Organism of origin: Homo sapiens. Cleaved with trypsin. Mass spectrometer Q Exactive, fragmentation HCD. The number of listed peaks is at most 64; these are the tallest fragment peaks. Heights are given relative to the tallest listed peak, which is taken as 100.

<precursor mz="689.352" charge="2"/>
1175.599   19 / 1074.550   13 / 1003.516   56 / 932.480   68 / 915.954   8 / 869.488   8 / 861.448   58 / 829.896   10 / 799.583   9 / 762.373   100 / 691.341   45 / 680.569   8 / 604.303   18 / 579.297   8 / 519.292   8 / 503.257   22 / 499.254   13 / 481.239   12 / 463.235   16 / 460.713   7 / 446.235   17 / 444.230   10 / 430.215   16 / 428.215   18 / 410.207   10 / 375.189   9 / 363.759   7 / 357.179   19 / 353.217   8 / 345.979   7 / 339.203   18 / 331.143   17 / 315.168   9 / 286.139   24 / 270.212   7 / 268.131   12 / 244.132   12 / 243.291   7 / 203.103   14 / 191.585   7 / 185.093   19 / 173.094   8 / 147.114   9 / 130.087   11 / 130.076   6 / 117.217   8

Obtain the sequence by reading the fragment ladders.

Precursor m/z 689.352, charge 2+, neutral mass 1376.689 Da.

The y ladder begins at 19.018 (water plus a proton) and is read from the C-terminus:
y ion 446.235: +427.217 = residues not identified by this step
y ion 503.257: +57.022 = G
y ion 604.303: +101.046 = T
y ion 691.341: +87.038 = S
y ion 762.373: +71.032 = A
y ion 861.448: +99.075 = V
y ion 1003.516: +142.068 = tentatively A + A
y ion 1074.550: +71.034 = A
y ion 1175.599: +101.049 = T
Remainder from the last y ion to MH+: 202.10 = tentatively T + T

Here is the b series, read from the N-terminus and starting from a proton (1.007):
b2 203.103: +202.096 = perhaps A + M, or C + V, or T + T (order unknown)
b4 375.189: +172.086 = perhaps A + T (order unknown)
b ion 932.480: +557.291 = residues not identified by this step
From the last b ion to the whole peptide (MH+, less water): 427.21 = residues not identified by this step

Reading, N- to C-terminus: <202.096>TA<142.068>VASTG<427.217> (unresolved stretches are given as masses).

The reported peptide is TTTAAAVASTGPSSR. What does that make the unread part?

The gap of 202.096 is TT, calculated 202.095.
The gap of 142.068 is AA, calculated 142.074.
The gap of 427.217 is PSSR, calculated 427.218.
Calculated mass 1376.690 Da; observed 1376.689 Da.

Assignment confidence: 99%
Peak identities: internal TA 173.094 | b2-H2O 185.093 | b2 203.103 | b3-H2O 286.139 | internal TAAA 315.168 | b4-H2O 357.179 | b4 375.189 | b5-H2O 428.215 | y4 446.235 | b6-H2O 499.254 | y5 503.257 | y13-H2O++ 579.297 | y6 604.303 | y7 691.341 | y8 762.373 | y9 861.448 | b11 932.480 | y11 1003.516 | y12 1074.550 | y13 1175.599